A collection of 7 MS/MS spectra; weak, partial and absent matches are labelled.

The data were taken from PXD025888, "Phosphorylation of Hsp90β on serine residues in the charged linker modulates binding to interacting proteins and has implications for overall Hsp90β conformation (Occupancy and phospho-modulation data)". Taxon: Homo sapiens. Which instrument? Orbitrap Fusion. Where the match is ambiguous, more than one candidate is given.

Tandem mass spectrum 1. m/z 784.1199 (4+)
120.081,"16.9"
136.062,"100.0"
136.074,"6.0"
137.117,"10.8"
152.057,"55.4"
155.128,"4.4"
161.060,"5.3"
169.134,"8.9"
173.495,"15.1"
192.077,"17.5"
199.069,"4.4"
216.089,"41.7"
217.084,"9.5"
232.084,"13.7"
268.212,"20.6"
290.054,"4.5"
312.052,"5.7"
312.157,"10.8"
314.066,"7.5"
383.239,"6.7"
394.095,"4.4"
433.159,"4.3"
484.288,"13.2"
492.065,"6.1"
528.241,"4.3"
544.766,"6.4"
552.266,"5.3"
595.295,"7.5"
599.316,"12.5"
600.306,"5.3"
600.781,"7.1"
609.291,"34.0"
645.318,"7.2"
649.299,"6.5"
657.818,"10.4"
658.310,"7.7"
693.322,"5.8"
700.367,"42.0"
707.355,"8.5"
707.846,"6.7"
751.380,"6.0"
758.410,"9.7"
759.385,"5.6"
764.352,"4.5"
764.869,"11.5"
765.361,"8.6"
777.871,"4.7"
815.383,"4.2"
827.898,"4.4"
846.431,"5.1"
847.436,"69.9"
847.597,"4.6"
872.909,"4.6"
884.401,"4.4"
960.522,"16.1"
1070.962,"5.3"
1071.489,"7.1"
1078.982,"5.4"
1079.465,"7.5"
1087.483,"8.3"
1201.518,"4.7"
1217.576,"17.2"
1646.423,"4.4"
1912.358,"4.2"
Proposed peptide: NK[Label:13C(6)15N(2)]EQHLSENEPVDTNSDNNLFTDTDLK[Label:13C(6)15N(2)], 0.99
Calculated monoisotopic mass: 3132.4454 Da; Bonds covered: 17 of 26
Interpreted peaks:
120.081,"16.9" = imm. F
136.062,"100.0" = none
136.074,"6.0" = none
137.117,"10.8" = y1-H2O
152.057,"55.4" = none
155.128,"4.4" = y1
161.060,"5.3" = none
169.134,"8.9" = none
173.495,"15.1" = none
192.077,"17.5" = none
199.069,"4.4" = internal-SE-H2O
216.089,"41.7" = none
217.084,"9.5" = internal-SE
232.084,"13.7" = none
268.212,"20.6" = y2
290.054,"4.5" = none
312.052,"5.7" = none
312.157,"10.8" = internal-PVD
314.066,"7.5" = none
383.239,"6.7" = y3
394.095,"4.4" = none
433.159,"4.3" = internal-TDTD
484.288,"13.2" = y4
492.065,"6.1" = none
528.241,"4.3" = none
544.766,"6.4" = b9²⁺
552.266,"5.3" = none
595.295,"7.5" = none
599.316,"12.5" = y5
600.306,"5.3" = none
600.781,"7.1" = b10-NH3²⁺
609.291,"34.0" = b10²⁺
645.318,"7.2" = b5
649.299,"6.5" = b17³⁺
657.818,"10.4" = b11²⁺
658.310,"7.7" = b11²⁺ M+1
693.322,"5.8" = none
700.367,"42.0" = y6
707.355,"8.5" = b12²⁺
707.846,"6.7" = b12²⁺ M+1
751.380,"6.0" = none
758.410,"9.7" = b6
759.385,"5.6" = none
764.352,"4.5" = none
764.869,"11.5" = b13²⁺
765.361,"8.6" = b13²⁺ M+1
777.871,"4.7" = none
815.383,"4.2" = b14²⁺
827.898,"4.4" = none
846.431,"5.1" = none
847.436,"69.9" = y7
847.597,"4.6" = none
872.909,"4.6" = none
884.401,"4.4" = none
960.522,"16.1" = y8
1070.962,"5.3" = none
1071.489,"7.1" = b9-NH3
1078.982,"5.4" = b19-NH3²⁺
1079.465,"7.5" = none
1087.483,"8.3" = b19²⁺
1201.518,"4.7" = none
1217.576,"17.2" = b10
1646.423,"4.4" = none
1912.358,"4.2" = none

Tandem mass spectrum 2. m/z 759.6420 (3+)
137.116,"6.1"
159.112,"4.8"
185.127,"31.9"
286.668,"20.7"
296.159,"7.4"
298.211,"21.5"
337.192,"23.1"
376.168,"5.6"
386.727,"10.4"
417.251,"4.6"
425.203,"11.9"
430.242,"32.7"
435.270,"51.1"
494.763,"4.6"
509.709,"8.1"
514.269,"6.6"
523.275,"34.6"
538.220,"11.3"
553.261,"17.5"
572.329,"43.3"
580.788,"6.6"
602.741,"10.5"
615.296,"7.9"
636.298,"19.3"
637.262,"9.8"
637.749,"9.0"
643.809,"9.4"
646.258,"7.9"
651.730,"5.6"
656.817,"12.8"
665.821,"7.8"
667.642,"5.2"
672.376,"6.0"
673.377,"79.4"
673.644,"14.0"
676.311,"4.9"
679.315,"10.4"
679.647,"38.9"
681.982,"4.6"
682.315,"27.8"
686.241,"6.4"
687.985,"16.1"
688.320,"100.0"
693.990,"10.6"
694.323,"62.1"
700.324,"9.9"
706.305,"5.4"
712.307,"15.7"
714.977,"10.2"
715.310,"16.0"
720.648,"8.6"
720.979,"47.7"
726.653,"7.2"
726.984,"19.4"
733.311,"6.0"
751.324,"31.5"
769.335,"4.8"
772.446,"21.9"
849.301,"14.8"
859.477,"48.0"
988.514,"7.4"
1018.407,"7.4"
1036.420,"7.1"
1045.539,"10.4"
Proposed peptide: R[Label:13C(6)15N(4)]EEQT[Phospho]DTS[Phospho]DGESVTHHIR[Label:13C(6)15N(4)], 0.90; else R[Label:13C(6)15N(4)]EEQT[Phospho]DT[Phospho]SDGESVTHHIR[Label:13C(6)15N(4)], 0.05
These differ only in where the modification sits.
Calculated monoisotopic mass: 2275.9011 Da; Bonds covered: 14 of 17
Interpreted peaks, taking the likeliest candidate:
137.116,"6.1" = none
159.112,"4.8" = none
185.127,"31.9" = y1
286.668,"20.7" = y4²⁺
296.159,"7.4" = b2
298.211,"21.5" = y2
337.192,"23.1" = y5²⁺
376.168,"5.6" = b6-H3PO4²⁺
386.727,"10.4" = y6²⁺
417.251,"4.6" = none
425.203,"11.9" = b3
430.242,"32.7" = y7²⁺
435.270,"51.1" = y3
494.763,"4.6" = y8²⁺
509.709,"8.1" = none
514.269,"6.6" = y9-H2O²⁺
523.275,"34.6" = y9²⁺
538.220,"11.3" = none
553.261,"17.5" = b4
572.329,"43.3" = y4
580.788,"6.6" = y10²⁺
602.741,"10.5" = none
615.296,"7.9" = y11-H3PO4²⁺
636.298,"19.3" = b5-H3PO4
637.262,"9.8" = none
637.749,"9.0" = none
643.809,"9.4" = none
646.258,"7.9" = none
651.730,"5.6" = none
656.817,"12.8" = none
665.821,"7.8" = y12-H3PO4²⁺
667.642,"5.2" = none
672.376,"6.0" = none
673.377,"79.4" = y5
673.644,"14.0" = none
676.311,"4.9" = none
679.315,"10.4" = none
679.647,"38.9" = none
681.982,"4.6" = none
682.315,"27.8" = none
686.241,"6.4" = none
687.985,"16.1" = none
688.320,"100.0" = none
693.990,"10.6" = none
694.323,"62.1" = none
700.324,"9.9" = none
706.305,"5.4" = none
712.307,"15.7" = none
714.977,"10.2" = none
715.310,"16.0" = none
720.648,"8.6" = none
720.979,"47.7" = none
726.653,"7.2" = none
726.984,"19.4" = precursor-H3PO4³⁺
733.311,"6.0" = none
751.324,"31.5" = b6-H3PO4
769.335,"4.8" = none
772.446,"21.9" = y6
849.301,"14.8" = b6
859.477,"48.0" = y7
988.514,"7.4" = y8
1018.407,"7.4" = none
1036.420,"7.1" = none
1045.539,"10.4" = y9

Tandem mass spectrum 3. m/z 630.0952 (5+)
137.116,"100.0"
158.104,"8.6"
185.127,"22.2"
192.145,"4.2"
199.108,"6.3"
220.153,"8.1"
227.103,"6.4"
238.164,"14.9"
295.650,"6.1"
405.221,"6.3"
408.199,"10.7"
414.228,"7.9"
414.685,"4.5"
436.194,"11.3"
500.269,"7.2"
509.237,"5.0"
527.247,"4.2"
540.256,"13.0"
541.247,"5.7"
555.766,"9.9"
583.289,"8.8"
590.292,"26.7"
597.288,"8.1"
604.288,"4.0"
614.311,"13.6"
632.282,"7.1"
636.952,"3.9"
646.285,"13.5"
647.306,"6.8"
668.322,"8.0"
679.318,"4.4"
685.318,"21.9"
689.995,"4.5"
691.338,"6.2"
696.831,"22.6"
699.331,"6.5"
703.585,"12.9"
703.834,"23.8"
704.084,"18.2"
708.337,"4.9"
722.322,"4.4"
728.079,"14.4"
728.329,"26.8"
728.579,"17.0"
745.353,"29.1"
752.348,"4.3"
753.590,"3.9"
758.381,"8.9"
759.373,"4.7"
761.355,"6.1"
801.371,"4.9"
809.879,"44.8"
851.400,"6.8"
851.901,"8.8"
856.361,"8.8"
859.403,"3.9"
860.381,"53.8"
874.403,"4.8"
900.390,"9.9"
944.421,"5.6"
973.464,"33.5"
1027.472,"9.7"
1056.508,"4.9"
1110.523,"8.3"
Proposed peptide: K[Label:13C(6)15N(2)]TPEGR[Label:13C(6)15N(4)]AS[Phospho]PAPGSGHPEGPGAHLDMNSLDR[Label:13C(6)15N(4)], 0.95
Calculated monoisotopic mass: 3145.4395 Da; Bonds covered: 13 of 29
Interpreted peaks:
137.116,"100.0" = none
158.104,"8.6" = none
185.127,"22.2" = y1
192.145,"4.2" = none
199.108,"6.3" = internal-TP
220.153,"8.1" = b2-H2O
227.103,"6.4" = internal-PE
238.164,"14.9" = b2
295.650,"6.1" = none
405.221,"6.3" = none
408.199,"10.7" = none
414.228,"7.9" = b8-H3PO4²⁺
414.685,"4.5" = none
436.194,"11.3" = internal-PGSGH
500.269,"7.2" = y4
509.237,"5.0" = internal-PEGPGA
527.247,"4.2" = none
540.256,"13.0" = y15³⁺
541.247,"5.7" = none
555.766,"9.9" = y9²⁺
583.289,"8.8" = none
590.292,"26.7" = none
597.288,"8.1" = y5-NH3
604.288,"4.0" = none
614.311,"13.6" = y5
632.282,"7.1" = none
636.952,"3.9" = none
646.285,"13.5" = none
647.306,"6.8" = none
668.322,"8.0" = y12²⁺
679.318,"4.4" = none
685.318,"21.9" = y20³⁺
689.995,"4.5" = none
691.338,"6.2" = none
696.831,"22.6" = y13²⁺
699.331,"6.5" = none
703.585,"12.9" = none
703.834,"23.8" = none
704.084,"18.2" = none
708.337,"4.9" = none
722.322,"4.4" = none
728.079,"14.4" = none
728.329,"26.8" = y6-NH3
728.579,"17.0" = none
745.353,"29.1" = y6
752.348,"4.3" = y14-H2O²⁺
753.590,"3.9" = none
758.381,"8.9" = none
759.373,"4.7" = none
761.355,"6.1" = y14²⁺
801.371,"4.9" = b24³⁺
809.879,"44.8" = y15²⁺
851.400,"6.8" = none
851.901,"8.8" = none
856.361,"8.8" = none
859.403,"3.9" = none
860.381,"53.8" = y7
874.403,"4.8" = none
900.390,"9.9" = none
944.421,"5.6" = none
973.464,"33.5" = y8
1027.472,"9.7" = y20²⁺
1056.508,"4.9" = none
1110.523,"8.3" = y9

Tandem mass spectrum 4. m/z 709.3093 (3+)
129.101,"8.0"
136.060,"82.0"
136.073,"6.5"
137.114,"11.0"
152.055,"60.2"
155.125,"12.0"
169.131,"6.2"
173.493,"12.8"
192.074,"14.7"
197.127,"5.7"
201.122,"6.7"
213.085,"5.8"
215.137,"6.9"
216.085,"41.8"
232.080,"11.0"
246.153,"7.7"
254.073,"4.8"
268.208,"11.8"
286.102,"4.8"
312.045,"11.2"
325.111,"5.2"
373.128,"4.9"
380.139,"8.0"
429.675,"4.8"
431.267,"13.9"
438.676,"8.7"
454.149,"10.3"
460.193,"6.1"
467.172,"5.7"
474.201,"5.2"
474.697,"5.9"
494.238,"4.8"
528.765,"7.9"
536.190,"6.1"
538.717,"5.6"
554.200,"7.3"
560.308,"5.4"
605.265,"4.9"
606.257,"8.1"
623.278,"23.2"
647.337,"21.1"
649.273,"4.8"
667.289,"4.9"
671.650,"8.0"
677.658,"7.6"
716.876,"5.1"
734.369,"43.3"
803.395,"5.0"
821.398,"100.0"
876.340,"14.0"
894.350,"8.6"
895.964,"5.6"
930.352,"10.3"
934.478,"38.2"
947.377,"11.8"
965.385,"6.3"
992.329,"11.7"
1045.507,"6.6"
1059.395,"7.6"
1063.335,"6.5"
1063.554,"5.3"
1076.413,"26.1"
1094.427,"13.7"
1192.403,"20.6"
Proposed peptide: K[Label:13C(6)15N(2)]DNQES[Phospho]SDAELSSSEYIK[Label:13C(6)15N(2)], 0.70; else K[Label:13C(6)15N(2)]DNQESS[Phospho]DAELSSSEYIK[Label:13C(6)15N(2)], 0.30
These differ only in where the modification sits.
Interpreted peaks, taking the likeliest candidate:
129.101,"8.0" = none
136.060,"82.0" = none
136.073,"6.5" = imm. Y
137.114,"11.0" = y1-H2O
152.055,"60.2" = none
155.125,"12.0" = y1
169.131,"6.2" = none
173.493,"12.8" = none
192.074,"14.7" = none
197.127,"5.7" = none
201.122,"6.7" = internal-LS
213.085,"5.8" = none
215.137,"6.9" = none
216.085,"41.8" = none
232.080,"11.0" = none
246.153,"7.7" = none
254.073,"4.8" = none
268.208,"11.8" = y2
286.102,"4.8" = none
312.045,"11.2" = none
325.111,"5.2" = none
373.128,"4.9" = none
380.139,"8.0" = internal-SEY
429.675,"4.8" = none
431.267,"13.9" = y3
438.676,"8.7" = none
454.149,"10.3" = none
460.193,"6.1" = none
467.172,"5.7" = internal-SSEY
474.201,"5.2" = none
474.697,"5.9" = none
494.238,"4.8" = b4
528.765,"7.9" = none
536.190,"6.1" = none
538.717,"5.6" = none
554.200,"7.3" = none
560.308,"5.4" = y4
605.265,"4.9" = b5-H2O
606.257,"8.1" = b5-NH3
623.278,"23.2" = b5
647.337,"21.1" = y5
649.273,"4.8" = none
667.289,"4.9" = none
671.650,"8.0" = none
677.658,"7.6" = none
716.876,"5.1" = none
734.369,"43.3" = y6
803.395,"5.0" = y7-H2O
821.398,"100.0" = y7
876.340,"14.0" = none
894.350,"8.6" = b8-H3PO4
895.964,"5.6" = none
930.352,"10.3" = none
934.478,"38.2" = y8
947.377,"11.8" = none
965.385,"6.3" = b9-H3PO4
992.329,"11.7" = b8
1045.507,"6.6" = y9-H2O
1059.395,"7.6" = none
1063.335,"6.5" = none
1063.554,"5.3" = none
1076.413,"26.1" = none
1094.427,"13.7" = b10-H3PO4
1192.403,"20.6" = b10

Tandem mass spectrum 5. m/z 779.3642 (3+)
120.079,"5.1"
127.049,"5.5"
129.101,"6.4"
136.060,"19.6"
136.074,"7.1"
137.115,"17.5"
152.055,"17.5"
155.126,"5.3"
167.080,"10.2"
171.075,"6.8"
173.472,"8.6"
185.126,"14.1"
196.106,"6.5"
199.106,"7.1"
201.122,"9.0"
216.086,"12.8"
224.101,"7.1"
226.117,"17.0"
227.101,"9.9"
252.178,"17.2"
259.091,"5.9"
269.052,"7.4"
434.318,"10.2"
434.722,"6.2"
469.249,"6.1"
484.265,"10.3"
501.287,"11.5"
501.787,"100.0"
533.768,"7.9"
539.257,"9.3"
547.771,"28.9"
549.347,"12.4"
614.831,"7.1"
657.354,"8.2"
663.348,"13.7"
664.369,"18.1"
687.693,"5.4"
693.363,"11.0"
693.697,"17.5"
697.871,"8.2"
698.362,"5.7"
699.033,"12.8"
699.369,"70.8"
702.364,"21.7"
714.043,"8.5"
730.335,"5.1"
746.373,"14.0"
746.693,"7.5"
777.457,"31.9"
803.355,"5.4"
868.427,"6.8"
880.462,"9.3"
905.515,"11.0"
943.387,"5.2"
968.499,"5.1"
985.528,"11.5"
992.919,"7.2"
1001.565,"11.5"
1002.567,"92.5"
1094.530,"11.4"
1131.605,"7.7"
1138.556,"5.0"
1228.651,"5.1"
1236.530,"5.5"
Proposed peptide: TS[Phospho]PLK[Label:13C(6)15N(2)]DNPS[Phospho]PEPQLDDIK[Label:13C(6)15N(2)]R[Label:13C(6)15N(4)], 0.95; else T[Phospho]SPLK[Label:13C(6)15N(2)]DNPS[Phospho]PEPQLDDIK[Label:13C(6)15N(2)]R[Label:13C(6)15N(4)], 0.05
These differ only in where the modification sits.
Calculated monoisotopic mass: 2335.0708 Da; Bonds covered: 11 of 18
Interpreted peaks, taking the likeliest candidate:
120.079,"5.1" = none
127.049,"5.5" = none
129.101,"6.4" = none
136.060,"19.6" = none
136.074,"7.1" = none
137.115,"17.5" = none
152.055,"17.5" = none
155.126,"5.3" = none
167.080,"10.2" = none
171.075,"6.8" = b2-H3PO4
173.472,"8.6" = none
185.126,"14.1" = y1
196.106,"6.5" = none
199.106,"7.1" = internal-PE-CO
201.122,"9.0" = none
216.086,"12.8" = none
224.101,"7.1" = none
226.117,"17.0" = internal-PQ
227.101,"9.9" = internal-PE
252.178,"17.2" = none
259.091,"5.9" = none
269.052,"7.4" = b2
434.318,"10.2" = y3
434.722,"6.2" = none
469.249,"6.1" = none
484.265,"10.3" = none
501.287,"11.5" = none
501.787,"100.0" = y8²⁺
533.768,"7.9" = none
539.257,"9.3" = none
547.771,"28.9" = none
549.347,"12.4" = y4
614.831,"7.1" = y10²⁺
657.354,"8.2" = none
663.348,"13.7" = none
664.369,"18.1" = y5
687.693,"5.4" = none
693.363,"11.0" = none
693.697,"17.5" = none
697.871,"8.2" = y12-H3PO4²⁺
698.362,"5.7" = y12-H3PO4²⁺ M+1
699.033,"12.8" = none
699.369,"70.8" = none
702.364,"21.7" = none
714.043,"8.5" = none
730.335,"5.1" = b6
746.373,"14.0" = none
746.693,"7.5" = precursor-H3PO4³⁺
777.457,"31.9" = y6
803.355,"5.4" = none
868.427,"6.8" = none
880.462,"9.3" = y15-H3PO4²⁺
905.515,"11.0" = y7
943.387,"5.2" = b16-NH3²⁺
968.499,"5.1" = none
985.528,"11.5" = y8-NH3
992.919,"7.2" = none
1001.565,"11.5" = none
1002.567,"92.5" = y8
1094.530,"11.4" = none
1131.605,"7.7" = y9
1138.556,"5.0" = none
1228.651,"5.1" = y10
1236.530,"5.5" = b11-H3PO4

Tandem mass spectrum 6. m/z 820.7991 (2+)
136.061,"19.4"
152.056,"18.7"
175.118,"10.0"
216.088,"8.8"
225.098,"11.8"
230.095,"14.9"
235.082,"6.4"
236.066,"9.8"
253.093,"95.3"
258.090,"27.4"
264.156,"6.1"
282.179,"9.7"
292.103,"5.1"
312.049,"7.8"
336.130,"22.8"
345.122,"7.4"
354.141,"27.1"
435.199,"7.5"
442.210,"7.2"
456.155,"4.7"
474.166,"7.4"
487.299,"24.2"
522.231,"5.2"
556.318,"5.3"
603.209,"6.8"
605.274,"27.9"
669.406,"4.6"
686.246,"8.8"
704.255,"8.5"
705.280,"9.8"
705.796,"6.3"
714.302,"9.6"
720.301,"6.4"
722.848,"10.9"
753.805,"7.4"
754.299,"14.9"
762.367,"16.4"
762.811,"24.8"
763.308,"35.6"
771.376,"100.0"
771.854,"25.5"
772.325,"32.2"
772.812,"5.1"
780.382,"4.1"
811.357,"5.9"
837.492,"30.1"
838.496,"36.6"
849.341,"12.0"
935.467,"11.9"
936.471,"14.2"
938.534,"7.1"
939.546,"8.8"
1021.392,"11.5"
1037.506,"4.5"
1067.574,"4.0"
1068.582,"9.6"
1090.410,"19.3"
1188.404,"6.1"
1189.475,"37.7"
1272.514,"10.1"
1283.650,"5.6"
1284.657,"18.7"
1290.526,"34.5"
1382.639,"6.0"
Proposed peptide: DHTVS[Phospho]GDEDYC[Carbamidomethyl]PR[Label:13C(6)15N(4)], 0.99
Calculated monoisotopic mass: 1639.5849 Da; Bonds covered: 8 of 12
Interpreted peaks:
136.061,"19.4" = none
152.056,"18.7" = none
175.118,"10.0" = none
216.088,"8.8" = none
225.098,"11.8" = a2
230.095,"14.9" = internal-C[Carbamidomethyl]P-CO
235.082,"6.4" = b2-H2O
236.066,"9.8" = none
253.093,"95.3" = b2
258.090,"27.4" = internal-C[Carbamidomethyl]P
264.156,"6.1" = none
282.179,"9.7" = y2
292.103,"5.1" = none
312.049,"7.8" = none
336.130,"22.8" = b3-H2O
345.122,"7.4" = none
354.141,"27.1" = b3
435.199,"7.5" = b4-H2O
442.210,"7.2" = y3
456.155,"4.7" = none
474.166,"7.4" = none
487.299,"24.2" = none
522.231,"5.2" = b5-H3PO4
556.318,"5.3" = none
603.209,"6.8" = none
605.274,"27.9" = y4
669.406,"4.6" = none
686.246,"8.8" = y11-NH3²⁺
704.255,"8.5" = none
705.280,"9.8" = none
705.796,"6.3" = none
714.302,"9.6" = y12-H3PO4²⁺
720.301,"6.4" = y5
722.848,"10.9" = none
753.805,"7.4" = none
754.299,"14.9" = none
762.367,"16.4" = none
762.811,"24.8" = none
763.308,"35.6" = none
771.376,"100.0" = none
771.854,"25.5" = none
772.325,"32.2" = none
772.812,"5.1" = none
780.382,"4.1" = none
811.357,"5.9" = none
837.492,"30.1" = none
838.496,"36.6" = none
849.341,"12.0" = y6
935.467,"11.9" = none
936.471,"14.2" = none
938.534,"7.1" = none
939.546,"8.8" = none
1021.392,"11.5" = y8
1037.506,"4.5" = none
1067.574,"4.0" = none
1068.582,"9.6" = none
1090.410,"19.3" = y9-H3PO4
1188.404,"6.1" = none
1189.475,"37.7" = y10-H3PO4
1272.514,"10.1" = none
1283.650,"5.6" = none
1284.657,"18.7" = none
1290.526,"34.5" = y11-H3PO4
1382.639,"6.0" = none

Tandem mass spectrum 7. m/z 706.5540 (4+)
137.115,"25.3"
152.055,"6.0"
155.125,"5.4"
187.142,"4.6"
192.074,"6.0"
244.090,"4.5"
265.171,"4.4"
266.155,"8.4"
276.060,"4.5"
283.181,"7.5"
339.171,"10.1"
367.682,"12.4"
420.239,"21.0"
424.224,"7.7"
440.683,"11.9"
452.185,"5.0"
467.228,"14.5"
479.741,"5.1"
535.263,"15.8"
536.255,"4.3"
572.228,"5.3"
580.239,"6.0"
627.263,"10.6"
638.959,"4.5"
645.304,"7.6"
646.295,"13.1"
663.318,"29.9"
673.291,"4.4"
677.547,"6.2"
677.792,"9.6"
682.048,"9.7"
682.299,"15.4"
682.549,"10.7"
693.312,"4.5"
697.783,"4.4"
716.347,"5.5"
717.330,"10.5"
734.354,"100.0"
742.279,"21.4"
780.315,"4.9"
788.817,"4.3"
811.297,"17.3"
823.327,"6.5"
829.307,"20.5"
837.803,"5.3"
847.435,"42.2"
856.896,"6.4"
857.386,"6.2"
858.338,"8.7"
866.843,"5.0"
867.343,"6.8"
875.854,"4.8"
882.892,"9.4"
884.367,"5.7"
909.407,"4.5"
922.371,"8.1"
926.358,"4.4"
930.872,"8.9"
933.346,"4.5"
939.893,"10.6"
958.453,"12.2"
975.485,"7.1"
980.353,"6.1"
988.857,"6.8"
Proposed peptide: K[Label:13C(6)15N(2)]SDGAC[Carbamidomethyl]DSPSS[Phospho]DK[Label:13C(6)15N(2)]ENSSQIAQDHQK[Label:13C(6)15N(2)], 0.60; else K[Label:13C(6)15N(2)]SDGAC[Carbamidomethyl]DS[Phospho]PSSDK[Label:13C(6)15N(2)]ENSSQIAQDHQK[Label:13C(6)15N(2)], 0.10; else K[Label:13C(6)15N(2)]SDGAC[Carbamidomethyl]DSPS[Phospho]SDK[Label:13C(6)15N(2)]ENSSQIAQDHQK[Label:13C(6)15N(2)], 0.10; else K[Label:13C(6)15N(2)]SDGAC[Carbamidomethyl]DSPSSDK[Label:13C(6)15N(2)]ENSS[Phospho]QIAQDHQK[Label:13C(6)15N(2)], 0.10
These differ only in where the modification sits.
Interpreted peaks, taking the likeliest candidate:
137.115,"25.3" = y1-H2O
152.055,"6.0" = none
155.125,"5.4" = y1
187.142,"4.6" = none
192.074,"6.0" = none
244.090,"4.5" = internal-EN
265.171,"4.4" = y2-H2O
266.155,"8.4" = y2-NH3
276.060,"4.5" = internal-C[Carbamidomethyl]D
283.181,"7.5" = y2
339.171,"10.1" = b3
367.682,"12.4" = y6²⁺
420.239,"21.0" = y3
424.224,"7.7" = y7²⁺
440.683,"11.9" = none
452.185,"5.0" = internal-AQDH
467.228,"14.5" = b5
479.741,"5.1" = y8-NH3²⁺
535.263,"15.8" = y4
536.255,"4.3" = none
572.228,"5.3" = none
580.239,"6.0" = none
627.263,"10.6" = b6
638.959,"4.5" = none
645.304,"7.6" = y5-H2O
646.295,"13.1" = y5-NH3
663.318,"29.9" = y5
673.291,"4.4" = none
677.547,"6.2" = none
677.792,"9.6" = none
682.048,"9.7" = precursor-H3PO4⁴⁺
682.299,"15.4" = precursor-H3PO4⁴⁺ M+1
682.549,"10.7" = precursor-H3PO4⁴⁺ M+2
693.312,"4.5" = none
697.783,"4.4" = none
716.347,"5.5" = y6-H2O
717.330,"10.5" = y6-NH3
734.354,"100.0" = y6
742.279,"21.4" = b7
780.315,"4.9" = none
788.817,"4.3" = b15-H3PO4²⁺
811.297,"17.3" = b8-H2O
823.327,"6.5" = none
829.307,"20.5" = b8
837.803,"5.3" = b15²⁺
847.435,"42.2" = y7
856.896,"6.4" = y15-H3PO4²⁺
857.386,"6.2" = y15-H3PO4²⁺ M+1
858.338,"8.7" = none
866.843,"5.0" = none
867.343,"6.8" = y23³⁺
875.854,"4.8" = b17-H3PO4²⁺
882.892,"9.4" = none
884.367,"5.7" = none
909.407,"4.5" = none
922.371,"8.1" = none
926.358,"4.4" = b9
930.872,"8.9" = none
933.346,"4.5" = none
939.893,"10.6" = none
958.453,"12.2" = y8-NH3
975.485,"7.1" = y8
980.353,"6.1" = b18-NH3²⁺
988.857,"6.8" = b18²⁺